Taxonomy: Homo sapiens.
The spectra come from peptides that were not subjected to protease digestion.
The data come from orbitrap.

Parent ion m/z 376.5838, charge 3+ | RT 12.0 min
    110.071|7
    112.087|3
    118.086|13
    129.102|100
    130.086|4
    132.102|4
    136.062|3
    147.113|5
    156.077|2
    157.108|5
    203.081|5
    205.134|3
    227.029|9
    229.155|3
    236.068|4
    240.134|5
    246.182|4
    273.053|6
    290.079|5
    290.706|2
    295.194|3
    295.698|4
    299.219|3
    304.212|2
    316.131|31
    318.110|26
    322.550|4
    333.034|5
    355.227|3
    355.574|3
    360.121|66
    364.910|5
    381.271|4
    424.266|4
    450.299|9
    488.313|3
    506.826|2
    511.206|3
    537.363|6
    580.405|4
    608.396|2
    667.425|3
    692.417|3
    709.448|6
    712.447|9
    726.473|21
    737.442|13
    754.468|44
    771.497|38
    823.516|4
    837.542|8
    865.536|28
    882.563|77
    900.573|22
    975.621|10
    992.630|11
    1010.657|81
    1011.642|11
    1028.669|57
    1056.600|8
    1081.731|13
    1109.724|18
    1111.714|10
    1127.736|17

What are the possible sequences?
RRLKAEKKV
Confidence in the match: almost certain
Competing matches: -

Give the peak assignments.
{"b8": 1010.657, "b7": 882.563, "b6": 754.468, "b7-NH3": 865.536, "a6": 726.473, "p": 1127.736, "y1": 118.086, "b6-NH3": 737.442, "b4-NH3": 537.363, "b2++": 157.108, "y2": 246.182, "y2-NH3": 229.155, "immonium R-NH3": 112.087, "b5-NH3": 608.396, "b5-H2O++": 304.212}

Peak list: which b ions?
b2, b6, b7 and b8.

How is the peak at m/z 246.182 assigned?
m/z 246.182 is due to y2, that is, the last 2 residues (KV), charge 1+.